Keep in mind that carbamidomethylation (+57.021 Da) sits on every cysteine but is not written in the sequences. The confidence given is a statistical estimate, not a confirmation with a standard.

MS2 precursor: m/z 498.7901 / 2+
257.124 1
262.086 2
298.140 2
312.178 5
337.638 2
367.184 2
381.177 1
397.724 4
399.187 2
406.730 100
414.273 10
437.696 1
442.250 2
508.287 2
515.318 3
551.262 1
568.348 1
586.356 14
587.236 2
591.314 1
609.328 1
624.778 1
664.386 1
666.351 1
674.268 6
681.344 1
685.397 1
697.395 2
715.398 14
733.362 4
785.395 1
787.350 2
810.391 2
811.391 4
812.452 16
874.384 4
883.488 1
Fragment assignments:
m/z 298.14: int. APE
m/z 397.72: y8-H2O(2+)
m/z 399.19: int. PEAT
m/z 406.73: y8(2+)
m/z 414.27: y4
m/z 442.25: y9(2+)
m/z 515.32: y5
m/z 568.35: y6-H2O
m/z 586.36: y6
m/z 609.33: int. PEATPL
m/z 697.40: y7-H2O
m/z 715.40: y7
m/z 812.45: y8
m/z 883.49: y9
Proposed peptides:
- LAPEATPLGK (secure, 99%)
Modifications: none
Theoretical neutral mass: 995.5651 Da
Mass error: +0.5 ppm
Share of listed intensity explained: 78%
From protein: Heavy metal efflux pump, CzcA family (MXAN_7437, Q1CVN1)
Taxon: Myxococcus xanthus
Stretches of unproven order: P7-K10
Another precursor seems to contribute: DMM[Oxidation]NLSLSCDHR [z=3] - y2 312.18, y4 587.24, y5 674.27, y6 787.35, y7 874.38

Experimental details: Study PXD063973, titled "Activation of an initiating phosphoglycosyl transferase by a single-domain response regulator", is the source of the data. Sample organism: Myxococcus xanthus DK 1622. Sample details: strain: DK1622 background; material: cells. Protein digestion was performed with trypsin. Instrument and fragmentation method: Orbitrap Exploris 480, HCD.